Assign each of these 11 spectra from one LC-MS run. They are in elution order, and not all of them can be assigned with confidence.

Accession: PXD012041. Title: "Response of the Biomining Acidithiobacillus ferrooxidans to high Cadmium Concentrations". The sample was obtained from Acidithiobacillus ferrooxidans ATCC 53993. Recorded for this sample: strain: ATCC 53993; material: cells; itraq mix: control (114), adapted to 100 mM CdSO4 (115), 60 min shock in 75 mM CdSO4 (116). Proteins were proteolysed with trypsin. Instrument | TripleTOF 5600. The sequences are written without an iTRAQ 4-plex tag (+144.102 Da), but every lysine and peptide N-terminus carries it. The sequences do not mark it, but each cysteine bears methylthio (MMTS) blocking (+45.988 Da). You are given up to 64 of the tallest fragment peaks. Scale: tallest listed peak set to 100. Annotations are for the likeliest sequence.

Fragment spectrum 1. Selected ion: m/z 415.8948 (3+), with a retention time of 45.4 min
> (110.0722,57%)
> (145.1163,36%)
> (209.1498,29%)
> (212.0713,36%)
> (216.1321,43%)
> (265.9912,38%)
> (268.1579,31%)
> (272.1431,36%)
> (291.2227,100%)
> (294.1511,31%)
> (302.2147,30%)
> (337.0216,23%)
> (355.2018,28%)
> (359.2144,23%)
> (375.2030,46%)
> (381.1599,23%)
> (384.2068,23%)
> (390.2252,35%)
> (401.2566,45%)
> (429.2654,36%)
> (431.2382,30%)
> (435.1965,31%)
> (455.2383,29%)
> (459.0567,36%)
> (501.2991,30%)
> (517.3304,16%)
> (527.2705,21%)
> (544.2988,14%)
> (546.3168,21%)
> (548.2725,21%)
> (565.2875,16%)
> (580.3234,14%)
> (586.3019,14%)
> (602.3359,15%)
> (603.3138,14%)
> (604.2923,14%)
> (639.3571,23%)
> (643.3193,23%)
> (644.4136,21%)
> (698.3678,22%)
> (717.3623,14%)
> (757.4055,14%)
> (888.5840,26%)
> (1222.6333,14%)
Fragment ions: none made
Possible peptides: unknown

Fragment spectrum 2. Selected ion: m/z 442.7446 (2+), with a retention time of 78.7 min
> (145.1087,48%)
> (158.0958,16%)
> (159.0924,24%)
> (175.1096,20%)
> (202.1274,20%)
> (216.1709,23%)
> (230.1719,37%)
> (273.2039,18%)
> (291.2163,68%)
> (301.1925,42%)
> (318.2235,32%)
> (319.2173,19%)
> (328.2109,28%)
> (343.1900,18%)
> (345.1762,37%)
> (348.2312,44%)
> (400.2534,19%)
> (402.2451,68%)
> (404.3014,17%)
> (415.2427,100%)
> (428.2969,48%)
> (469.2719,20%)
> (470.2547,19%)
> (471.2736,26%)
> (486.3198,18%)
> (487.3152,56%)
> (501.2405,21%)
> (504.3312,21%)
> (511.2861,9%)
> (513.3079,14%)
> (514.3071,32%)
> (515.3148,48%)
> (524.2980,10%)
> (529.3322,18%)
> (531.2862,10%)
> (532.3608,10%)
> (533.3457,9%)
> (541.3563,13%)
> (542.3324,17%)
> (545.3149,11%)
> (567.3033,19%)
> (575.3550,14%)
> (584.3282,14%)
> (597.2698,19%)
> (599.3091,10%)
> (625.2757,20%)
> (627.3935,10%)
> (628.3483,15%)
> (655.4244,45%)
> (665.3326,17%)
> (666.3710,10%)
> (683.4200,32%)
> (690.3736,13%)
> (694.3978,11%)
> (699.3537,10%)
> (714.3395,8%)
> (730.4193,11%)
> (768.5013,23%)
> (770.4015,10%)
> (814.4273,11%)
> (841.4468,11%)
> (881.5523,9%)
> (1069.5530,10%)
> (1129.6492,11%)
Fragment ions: none made
Possible peptides: unidentified

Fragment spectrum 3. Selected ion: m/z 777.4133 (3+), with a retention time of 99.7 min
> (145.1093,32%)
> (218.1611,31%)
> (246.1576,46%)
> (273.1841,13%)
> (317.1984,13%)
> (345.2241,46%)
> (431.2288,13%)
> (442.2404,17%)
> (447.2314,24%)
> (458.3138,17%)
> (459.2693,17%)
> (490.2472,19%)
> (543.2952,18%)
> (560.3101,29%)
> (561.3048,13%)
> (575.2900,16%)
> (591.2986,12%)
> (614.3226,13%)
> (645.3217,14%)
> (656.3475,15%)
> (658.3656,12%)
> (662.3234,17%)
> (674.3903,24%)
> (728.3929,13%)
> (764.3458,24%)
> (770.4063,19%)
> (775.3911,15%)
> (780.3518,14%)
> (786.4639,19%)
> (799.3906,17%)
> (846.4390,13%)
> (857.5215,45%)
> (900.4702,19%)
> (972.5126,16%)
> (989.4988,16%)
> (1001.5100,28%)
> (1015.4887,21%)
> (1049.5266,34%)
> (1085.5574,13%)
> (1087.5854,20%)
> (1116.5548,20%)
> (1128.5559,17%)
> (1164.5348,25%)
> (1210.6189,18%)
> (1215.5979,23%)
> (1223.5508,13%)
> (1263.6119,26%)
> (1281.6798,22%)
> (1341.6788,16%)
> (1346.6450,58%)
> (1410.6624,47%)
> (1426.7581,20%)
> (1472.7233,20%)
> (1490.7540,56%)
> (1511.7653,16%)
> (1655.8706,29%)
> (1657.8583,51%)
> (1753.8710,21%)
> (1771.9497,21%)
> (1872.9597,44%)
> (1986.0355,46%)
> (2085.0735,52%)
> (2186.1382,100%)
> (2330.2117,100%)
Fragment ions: 447.23 [y5]; 560.31 [y6]; 857.52 [y9]; 1655.87 [y16]; 246.16 [b1]; 345.22 [b2]; 458.31 [b3]; 674.39 [b5]; 1087.59 [b9]; 1472.72 [b12]; 543.30 [y6-NH3]; 1753.87 [y17-NH3]; 218.16 [a1]; 442.24 [int(GEVR)]; 145.11 [whole tag]
Possible peptides:
1) TVITDQGEVRNDALIIASGGR picked at isotope +1	0.25
2) EMTPVSPGAQAQPLPHISIGR	0.15
Different peptides fit this precursor.

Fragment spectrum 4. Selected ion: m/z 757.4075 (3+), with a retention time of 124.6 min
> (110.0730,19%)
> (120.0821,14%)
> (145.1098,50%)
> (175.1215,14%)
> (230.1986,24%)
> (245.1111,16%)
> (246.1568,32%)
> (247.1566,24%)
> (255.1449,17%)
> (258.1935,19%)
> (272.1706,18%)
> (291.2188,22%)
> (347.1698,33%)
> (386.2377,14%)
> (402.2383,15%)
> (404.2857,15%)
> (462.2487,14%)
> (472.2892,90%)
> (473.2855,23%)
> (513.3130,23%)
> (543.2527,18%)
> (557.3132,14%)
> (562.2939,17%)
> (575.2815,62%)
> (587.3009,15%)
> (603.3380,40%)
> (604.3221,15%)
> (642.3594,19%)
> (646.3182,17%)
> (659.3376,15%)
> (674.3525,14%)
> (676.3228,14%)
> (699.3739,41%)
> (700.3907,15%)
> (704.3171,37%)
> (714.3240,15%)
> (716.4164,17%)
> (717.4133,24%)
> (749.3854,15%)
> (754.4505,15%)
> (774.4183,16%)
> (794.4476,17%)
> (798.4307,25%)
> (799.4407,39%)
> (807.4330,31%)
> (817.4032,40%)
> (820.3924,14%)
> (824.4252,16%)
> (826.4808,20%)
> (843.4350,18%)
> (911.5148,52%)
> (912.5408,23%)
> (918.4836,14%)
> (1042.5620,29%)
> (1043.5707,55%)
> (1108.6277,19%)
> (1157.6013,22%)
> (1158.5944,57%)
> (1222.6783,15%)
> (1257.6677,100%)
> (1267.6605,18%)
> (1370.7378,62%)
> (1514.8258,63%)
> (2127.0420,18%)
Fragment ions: 175.12 [y1]; 807.43 [y6]; 587.30 [y10 2+]; 110.07 [H immonium]; 145.11 [whole tag]
Possible peptides:
1) NVIDRQINTAHGAERYIR	0.15
2) TLDSAIAGAVDVAQAPEWRR	0.10
Different peptides fit this precursor.
Apparently also in the isolation window: IVDMLVGEQLPR, 2+, precursor 757.42. Ions: 272.17 [y2]; 472.29 [b3]; 513.31 [y4]; 642.36 [y5]; 699.37 [y6]; 716.42 [b5]; 1157.60 [y10]

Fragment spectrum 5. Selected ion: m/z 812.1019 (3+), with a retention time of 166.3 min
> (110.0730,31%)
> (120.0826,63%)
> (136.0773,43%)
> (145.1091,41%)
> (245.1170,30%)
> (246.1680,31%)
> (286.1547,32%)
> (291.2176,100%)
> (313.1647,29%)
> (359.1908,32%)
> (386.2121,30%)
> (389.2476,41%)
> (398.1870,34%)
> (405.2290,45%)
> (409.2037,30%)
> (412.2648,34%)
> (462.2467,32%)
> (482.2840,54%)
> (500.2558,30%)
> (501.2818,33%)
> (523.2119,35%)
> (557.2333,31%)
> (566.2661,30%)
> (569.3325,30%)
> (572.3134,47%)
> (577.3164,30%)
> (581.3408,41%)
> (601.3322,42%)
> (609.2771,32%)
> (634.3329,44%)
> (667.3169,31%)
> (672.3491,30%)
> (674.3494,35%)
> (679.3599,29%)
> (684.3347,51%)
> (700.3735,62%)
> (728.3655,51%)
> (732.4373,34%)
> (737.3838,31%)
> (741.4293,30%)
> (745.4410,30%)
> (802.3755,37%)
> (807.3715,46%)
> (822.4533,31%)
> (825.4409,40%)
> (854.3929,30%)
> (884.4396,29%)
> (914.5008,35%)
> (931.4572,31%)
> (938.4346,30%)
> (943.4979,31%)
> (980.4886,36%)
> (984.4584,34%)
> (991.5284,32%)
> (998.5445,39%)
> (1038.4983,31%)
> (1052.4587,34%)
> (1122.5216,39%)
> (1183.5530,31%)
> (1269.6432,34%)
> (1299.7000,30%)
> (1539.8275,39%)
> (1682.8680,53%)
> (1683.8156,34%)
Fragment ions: none made
Possible peptides: no confident match

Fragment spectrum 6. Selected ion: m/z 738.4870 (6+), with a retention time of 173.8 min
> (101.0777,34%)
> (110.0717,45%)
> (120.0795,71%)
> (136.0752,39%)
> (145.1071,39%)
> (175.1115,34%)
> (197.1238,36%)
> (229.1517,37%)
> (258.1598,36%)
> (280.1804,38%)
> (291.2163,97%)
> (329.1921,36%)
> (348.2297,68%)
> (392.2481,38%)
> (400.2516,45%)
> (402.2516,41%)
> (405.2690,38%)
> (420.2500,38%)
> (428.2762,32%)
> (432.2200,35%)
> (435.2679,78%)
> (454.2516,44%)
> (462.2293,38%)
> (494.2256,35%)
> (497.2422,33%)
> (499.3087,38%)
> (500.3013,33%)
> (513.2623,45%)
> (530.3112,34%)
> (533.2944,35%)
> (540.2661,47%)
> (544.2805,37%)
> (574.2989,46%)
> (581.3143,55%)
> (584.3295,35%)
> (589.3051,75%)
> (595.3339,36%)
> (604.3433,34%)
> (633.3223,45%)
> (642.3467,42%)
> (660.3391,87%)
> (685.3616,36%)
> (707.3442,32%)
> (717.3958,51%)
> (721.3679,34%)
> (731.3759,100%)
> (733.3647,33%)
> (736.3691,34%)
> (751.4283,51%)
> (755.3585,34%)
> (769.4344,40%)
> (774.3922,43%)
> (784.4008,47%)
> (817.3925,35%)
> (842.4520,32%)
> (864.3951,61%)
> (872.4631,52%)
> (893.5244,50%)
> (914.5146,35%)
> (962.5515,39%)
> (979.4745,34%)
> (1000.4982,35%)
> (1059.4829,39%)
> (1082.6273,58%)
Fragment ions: none made
Possible peptides: not identified

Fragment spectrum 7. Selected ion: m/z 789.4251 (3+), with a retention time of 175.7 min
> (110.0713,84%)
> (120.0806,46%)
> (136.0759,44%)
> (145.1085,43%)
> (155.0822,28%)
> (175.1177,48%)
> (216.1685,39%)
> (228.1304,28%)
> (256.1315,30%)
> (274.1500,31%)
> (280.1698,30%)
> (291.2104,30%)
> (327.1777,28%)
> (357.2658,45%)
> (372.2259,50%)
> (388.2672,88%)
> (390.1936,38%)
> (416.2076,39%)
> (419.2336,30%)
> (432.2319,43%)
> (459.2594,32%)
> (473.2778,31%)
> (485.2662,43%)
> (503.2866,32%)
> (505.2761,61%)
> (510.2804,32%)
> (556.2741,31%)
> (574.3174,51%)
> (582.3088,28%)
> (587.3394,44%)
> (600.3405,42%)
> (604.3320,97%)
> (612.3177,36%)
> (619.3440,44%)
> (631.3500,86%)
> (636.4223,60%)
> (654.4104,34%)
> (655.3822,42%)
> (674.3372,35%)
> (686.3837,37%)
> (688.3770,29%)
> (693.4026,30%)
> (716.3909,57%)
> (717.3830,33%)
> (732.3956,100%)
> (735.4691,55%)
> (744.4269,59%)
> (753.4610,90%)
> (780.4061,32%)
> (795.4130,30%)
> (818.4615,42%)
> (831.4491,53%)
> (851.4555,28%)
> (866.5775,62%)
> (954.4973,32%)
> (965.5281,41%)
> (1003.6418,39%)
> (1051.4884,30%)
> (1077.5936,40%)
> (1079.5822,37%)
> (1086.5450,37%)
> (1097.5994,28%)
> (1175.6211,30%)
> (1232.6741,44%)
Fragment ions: 175.12 [y1]; 419.23 [y3]; 818.46 [y7]; 965.53 [y8]; 1232.67 [y11]; 432.23 [b2]; 780.41 [b6]; 120.08 [F immonium]; 145.11 [whole tag]
Possible peptides:
1) WTPPPGPWAGPIFTANIPFR	0.75
Apparently also in the isolation window: VLPVTVIHVAPNTVAQVKDIATDGYCAVQVATGTR, 5+, precursor 789.03. Ions: 732.40 [y7]; 866.58 [b7]; 1003.64 [b8]; 1051.49 [y10]

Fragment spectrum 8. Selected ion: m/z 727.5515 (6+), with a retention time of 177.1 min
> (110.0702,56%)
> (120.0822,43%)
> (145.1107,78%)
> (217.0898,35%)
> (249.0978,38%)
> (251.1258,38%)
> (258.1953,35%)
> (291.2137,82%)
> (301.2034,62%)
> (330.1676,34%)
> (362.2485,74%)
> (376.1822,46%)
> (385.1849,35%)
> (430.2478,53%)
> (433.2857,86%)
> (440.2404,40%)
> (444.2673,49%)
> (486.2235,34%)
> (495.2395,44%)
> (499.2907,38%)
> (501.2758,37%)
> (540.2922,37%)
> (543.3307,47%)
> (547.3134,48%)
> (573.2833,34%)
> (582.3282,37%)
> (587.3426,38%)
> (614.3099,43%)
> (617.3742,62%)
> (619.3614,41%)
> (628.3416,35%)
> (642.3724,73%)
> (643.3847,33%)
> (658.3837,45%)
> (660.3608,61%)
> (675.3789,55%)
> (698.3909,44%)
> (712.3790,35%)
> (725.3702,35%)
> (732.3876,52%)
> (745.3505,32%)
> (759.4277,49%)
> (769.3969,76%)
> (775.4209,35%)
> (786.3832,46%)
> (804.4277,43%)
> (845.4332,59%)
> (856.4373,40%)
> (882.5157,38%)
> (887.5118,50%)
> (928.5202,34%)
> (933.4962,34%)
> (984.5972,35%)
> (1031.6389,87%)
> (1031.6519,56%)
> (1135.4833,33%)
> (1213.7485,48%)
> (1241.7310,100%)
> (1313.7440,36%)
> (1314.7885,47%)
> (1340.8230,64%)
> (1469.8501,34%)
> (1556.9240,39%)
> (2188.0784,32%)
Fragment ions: 291.21 [y1]; 362.25 [y2]; 433.29 [y3]; 1314.79 [y10]; 258.20 [b1]; 660.36 [b5]; 759.43 [b6]; 1031.64 [b7]; 1340.82 [b10]; 1469.85 [b11]; 1556.92 [b12]; 928.52 [y8-NH3]; 376.18 [int(FLD)]; 698.39 [int(PKEAQ)]; 110.07 [H immonium]; 120.08 [F immonium]
Possible peptides:
1) LVSSEVKPIVESSM(ox)SEALTIFLDEHPKEAQAIAAK	0.90

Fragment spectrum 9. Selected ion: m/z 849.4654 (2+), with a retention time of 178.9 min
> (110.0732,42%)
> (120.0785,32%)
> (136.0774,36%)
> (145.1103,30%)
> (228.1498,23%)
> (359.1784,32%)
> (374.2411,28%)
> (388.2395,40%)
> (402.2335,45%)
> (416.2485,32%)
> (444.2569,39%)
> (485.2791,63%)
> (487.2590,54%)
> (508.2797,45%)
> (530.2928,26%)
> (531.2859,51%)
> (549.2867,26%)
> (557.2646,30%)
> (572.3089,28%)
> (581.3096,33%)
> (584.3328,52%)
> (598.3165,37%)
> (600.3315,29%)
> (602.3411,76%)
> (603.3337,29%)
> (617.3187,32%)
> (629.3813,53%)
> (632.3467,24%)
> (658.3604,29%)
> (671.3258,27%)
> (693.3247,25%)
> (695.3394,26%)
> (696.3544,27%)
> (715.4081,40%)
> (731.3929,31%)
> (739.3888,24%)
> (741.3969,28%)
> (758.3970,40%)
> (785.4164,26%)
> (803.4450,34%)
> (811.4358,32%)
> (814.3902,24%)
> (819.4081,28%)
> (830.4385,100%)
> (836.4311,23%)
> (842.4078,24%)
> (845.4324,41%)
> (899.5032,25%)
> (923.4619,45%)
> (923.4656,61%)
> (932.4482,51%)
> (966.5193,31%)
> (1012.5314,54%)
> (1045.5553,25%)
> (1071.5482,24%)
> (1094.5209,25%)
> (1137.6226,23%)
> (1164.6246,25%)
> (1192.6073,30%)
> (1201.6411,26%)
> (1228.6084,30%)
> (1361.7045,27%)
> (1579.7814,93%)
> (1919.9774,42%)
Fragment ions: none made
Possible peptides: none found

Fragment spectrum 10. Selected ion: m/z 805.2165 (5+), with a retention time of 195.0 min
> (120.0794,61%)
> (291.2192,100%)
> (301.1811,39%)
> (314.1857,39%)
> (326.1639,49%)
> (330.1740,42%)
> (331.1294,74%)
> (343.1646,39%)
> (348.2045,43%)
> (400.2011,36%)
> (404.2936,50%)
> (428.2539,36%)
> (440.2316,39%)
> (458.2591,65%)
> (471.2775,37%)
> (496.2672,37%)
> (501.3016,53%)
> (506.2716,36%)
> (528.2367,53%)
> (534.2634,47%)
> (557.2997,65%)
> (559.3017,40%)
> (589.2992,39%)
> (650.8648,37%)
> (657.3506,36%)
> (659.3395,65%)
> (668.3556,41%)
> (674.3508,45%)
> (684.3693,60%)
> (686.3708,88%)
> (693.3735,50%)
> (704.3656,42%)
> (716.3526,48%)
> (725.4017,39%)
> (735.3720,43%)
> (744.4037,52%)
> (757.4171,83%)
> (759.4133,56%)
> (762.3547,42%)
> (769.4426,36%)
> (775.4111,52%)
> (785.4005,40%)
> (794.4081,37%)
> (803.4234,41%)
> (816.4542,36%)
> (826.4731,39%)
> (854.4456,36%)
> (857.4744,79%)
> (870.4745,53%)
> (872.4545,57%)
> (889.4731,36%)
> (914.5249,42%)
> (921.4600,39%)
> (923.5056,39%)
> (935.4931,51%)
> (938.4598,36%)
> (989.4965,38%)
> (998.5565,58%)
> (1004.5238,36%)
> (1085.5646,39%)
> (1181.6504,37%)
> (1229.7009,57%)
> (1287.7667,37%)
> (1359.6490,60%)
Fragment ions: none made
Possible peptides: none found

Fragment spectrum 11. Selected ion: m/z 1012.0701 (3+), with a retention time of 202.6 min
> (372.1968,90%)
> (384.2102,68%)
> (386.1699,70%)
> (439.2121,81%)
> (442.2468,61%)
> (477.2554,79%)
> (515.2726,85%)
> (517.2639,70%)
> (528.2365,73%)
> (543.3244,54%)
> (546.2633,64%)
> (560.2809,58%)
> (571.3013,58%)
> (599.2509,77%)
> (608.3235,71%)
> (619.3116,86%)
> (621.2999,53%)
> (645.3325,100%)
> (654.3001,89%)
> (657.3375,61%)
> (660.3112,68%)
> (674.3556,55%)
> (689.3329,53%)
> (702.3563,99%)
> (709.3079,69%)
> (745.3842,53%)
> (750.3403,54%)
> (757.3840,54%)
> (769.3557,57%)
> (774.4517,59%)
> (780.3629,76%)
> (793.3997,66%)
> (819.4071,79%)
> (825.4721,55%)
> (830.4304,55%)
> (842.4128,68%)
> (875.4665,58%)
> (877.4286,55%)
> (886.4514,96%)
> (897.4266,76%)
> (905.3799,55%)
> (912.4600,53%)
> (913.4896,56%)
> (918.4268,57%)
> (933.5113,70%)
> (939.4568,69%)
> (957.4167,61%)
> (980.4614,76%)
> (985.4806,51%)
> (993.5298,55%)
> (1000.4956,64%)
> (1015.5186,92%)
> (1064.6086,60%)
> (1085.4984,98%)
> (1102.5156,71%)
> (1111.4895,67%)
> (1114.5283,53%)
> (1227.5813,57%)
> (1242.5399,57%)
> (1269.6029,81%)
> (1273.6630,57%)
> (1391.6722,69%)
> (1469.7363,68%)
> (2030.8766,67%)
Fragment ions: none made
Possible peptides: not identified